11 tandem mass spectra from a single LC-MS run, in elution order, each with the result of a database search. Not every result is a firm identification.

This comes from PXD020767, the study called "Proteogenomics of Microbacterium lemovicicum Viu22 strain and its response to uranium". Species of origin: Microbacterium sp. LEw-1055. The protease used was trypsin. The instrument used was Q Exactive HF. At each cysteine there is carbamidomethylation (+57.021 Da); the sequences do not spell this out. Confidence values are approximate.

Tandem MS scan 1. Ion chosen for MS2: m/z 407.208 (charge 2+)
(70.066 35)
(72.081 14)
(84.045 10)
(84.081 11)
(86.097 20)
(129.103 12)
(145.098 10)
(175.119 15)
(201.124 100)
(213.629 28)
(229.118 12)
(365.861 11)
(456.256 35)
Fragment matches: y1 = 175.119, y4 = 456.256, b2 = 229.118, a2 = 201.124, imm P = 70.066, imm E-H2O = 84.045, imm L/I = 86.097
Peptide: DLEPSPR
Confidence: 0.60
Precursor neutral mass: 812.401 Da

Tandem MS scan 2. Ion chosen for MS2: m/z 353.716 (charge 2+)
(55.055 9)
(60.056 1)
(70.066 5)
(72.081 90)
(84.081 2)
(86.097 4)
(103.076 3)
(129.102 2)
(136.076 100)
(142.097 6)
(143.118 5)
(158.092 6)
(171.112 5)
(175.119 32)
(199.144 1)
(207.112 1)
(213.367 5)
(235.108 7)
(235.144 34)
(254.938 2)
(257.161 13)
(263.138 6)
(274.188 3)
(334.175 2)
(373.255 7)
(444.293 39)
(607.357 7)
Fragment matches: -
Peptide: unknown
Precursor neutral mass: 705.417 Da

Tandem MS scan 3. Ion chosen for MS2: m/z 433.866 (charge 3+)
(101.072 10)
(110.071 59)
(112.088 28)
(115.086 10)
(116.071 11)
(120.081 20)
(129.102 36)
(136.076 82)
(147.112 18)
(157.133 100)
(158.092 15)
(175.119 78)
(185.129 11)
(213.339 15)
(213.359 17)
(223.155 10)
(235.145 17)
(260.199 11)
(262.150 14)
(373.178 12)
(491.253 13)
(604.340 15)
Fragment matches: -
Peptide: no confident match
Precursor neutral mass: 1298.576 Da

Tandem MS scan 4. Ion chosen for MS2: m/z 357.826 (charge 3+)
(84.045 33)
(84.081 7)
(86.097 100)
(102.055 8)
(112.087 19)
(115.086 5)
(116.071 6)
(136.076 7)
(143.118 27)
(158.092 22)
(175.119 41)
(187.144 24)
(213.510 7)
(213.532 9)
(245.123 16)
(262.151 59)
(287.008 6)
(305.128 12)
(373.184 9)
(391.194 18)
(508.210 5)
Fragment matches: -
Peptide: unidentified
Precursor neutral mass: 1070.456 Da

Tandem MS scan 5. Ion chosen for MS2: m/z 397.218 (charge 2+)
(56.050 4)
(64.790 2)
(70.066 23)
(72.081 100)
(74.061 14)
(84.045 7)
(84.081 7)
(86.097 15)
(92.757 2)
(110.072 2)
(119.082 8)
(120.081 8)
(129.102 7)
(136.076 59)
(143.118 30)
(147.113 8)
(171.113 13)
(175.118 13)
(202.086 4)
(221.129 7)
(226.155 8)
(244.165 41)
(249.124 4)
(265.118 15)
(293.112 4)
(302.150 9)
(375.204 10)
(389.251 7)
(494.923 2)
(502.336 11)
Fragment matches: -
Peptide: unidentified
Precursor neutral mass: 792.421 Da

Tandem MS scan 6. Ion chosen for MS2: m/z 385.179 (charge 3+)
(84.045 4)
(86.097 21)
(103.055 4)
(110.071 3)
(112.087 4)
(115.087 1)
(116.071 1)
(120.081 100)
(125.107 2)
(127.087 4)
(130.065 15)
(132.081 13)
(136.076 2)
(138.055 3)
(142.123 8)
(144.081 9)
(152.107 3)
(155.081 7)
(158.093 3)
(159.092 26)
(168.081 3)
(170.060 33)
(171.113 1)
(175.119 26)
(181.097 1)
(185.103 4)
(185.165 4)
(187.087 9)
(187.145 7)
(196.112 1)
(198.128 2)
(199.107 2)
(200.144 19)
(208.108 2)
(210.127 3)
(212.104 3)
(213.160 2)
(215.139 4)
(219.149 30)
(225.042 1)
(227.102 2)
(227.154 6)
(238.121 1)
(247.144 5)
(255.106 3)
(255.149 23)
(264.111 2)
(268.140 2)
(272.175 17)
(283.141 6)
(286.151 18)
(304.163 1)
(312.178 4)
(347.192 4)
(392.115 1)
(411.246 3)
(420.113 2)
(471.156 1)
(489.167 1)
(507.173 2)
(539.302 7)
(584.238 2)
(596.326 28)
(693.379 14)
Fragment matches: -
Peptide: no confident match
Precursor neutral mass: 1152.515 Da

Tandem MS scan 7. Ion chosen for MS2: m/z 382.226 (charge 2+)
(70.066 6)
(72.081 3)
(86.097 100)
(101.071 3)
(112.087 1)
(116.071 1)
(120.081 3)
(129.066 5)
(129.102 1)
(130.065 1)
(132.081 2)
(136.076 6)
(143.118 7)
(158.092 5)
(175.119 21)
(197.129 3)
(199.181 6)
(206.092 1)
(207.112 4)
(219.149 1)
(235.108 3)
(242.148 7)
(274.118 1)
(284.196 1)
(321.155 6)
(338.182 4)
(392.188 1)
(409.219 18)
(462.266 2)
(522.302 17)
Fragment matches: y1 = 175.119, y2 = 338.182, y3 = 409.219, y4 = 522.302, b2 = 129.066, b3 = 242.148, y1-NH3 = 158.092, y2-NH3 = 321.155, y3-NH3 = 392.188, a2 = 101.071, internal-AY-CO = 207.112, internal-AY = 235.108, internal-GLL = 284.196, imm L/I = 86.097, imm R-NH3 = 112.087, imm Y = 136.076
Peptide: AGLLAYR
Confidence: 0.80
Precursor neutral mass: 762.437 Da

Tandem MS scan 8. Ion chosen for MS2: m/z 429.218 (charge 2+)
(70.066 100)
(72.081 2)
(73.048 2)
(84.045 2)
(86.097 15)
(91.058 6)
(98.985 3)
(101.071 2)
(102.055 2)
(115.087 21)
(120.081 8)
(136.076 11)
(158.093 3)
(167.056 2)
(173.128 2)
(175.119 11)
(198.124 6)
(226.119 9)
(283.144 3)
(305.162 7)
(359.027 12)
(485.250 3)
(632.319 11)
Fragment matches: -
Peptide: no peptide assigned
Precursor neutral mass: 856.421 Da

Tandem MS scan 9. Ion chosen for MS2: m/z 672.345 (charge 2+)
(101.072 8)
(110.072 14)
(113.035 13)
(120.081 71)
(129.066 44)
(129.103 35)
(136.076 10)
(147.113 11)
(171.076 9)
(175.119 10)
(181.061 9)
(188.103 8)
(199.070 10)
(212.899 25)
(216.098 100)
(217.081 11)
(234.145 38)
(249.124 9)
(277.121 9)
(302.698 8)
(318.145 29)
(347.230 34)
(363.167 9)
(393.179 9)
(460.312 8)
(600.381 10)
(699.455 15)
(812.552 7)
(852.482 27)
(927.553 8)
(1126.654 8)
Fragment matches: -
Peptide: no confident match
Precursor neutral mass: 1342.675 Da

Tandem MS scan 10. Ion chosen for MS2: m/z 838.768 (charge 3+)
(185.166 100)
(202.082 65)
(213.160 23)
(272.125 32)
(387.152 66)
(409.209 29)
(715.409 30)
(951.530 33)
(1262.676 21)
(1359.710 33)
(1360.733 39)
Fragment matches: y6 = 715.409, y8 = 951.530, y11 = 1262.676, b2 = 213.160, a2 = 185.166, internal-DGV = 272.125, internal-DGVD = 387.152, internal-PPVD = 409.209
Peptide: VIDGVDVPDTGSPPVDHVGELLQR
Confidence: 0.60
Precursor neutral mass: 2513.282 Da

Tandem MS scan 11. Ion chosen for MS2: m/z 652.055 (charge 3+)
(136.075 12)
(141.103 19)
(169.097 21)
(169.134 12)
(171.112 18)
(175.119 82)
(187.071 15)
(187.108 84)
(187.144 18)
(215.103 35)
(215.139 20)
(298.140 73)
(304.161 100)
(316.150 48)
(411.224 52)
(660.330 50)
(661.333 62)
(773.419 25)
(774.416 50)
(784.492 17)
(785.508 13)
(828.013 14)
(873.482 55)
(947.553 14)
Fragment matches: -
Peptide: none found
Precursor neutral mass: 1953.143 Da